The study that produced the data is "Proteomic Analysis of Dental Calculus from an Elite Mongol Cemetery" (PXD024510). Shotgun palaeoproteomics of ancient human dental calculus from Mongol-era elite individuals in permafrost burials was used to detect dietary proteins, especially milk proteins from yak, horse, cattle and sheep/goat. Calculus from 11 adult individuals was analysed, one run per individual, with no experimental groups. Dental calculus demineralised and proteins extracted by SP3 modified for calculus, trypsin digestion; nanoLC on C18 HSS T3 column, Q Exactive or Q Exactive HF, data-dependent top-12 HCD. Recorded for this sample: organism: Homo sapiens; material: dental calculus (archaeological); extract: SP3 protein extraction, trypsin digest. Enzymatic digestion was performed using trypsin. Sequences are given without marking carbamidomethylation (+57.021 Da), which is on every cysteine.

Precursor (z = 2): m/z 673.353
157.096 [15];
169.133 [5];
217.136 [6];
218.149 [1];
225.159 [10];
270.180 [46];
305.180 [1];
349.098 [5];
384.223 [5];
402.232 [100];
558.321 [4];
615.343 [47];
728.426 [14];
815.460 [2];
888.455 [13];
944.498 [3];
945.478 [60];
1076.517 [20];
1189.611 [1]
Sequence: GVLMGCIGGVPSAK 0.99
Mods: only the fixed ones | Formula: C57H100N16O17S2 | Monoisotopic mass: 1344.6894 Da | Intensity explained: 93% | Bond coverage: 10 of 13 | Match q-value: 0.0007 | Neutral mass: 1344.691 Da | Order taken from the database: G1-V2, G9-V10, A13-K14
Ions assigned:
157.096 [15] [b2];
169.133 [5] [none];
217.136 [6] [none];
218.149 [1] [y2];
225.159 [10] [none];
270.180 [46] [b3];
305.180 [1] [y3];
349.098 [5] [MGC internal];
384.223 [5] [y4-H2O];
402.232 [100] [y4];
558.321 [4] [y6];
615.343 [47] [y7];
728.426 [14] [y8];
815.460 [2] [none];
888.455 [13] [y9];
944.498 [3] [none];
945.478 [60] [y10];
1076.517 [20] [y11];
1189.611 [1] [y12]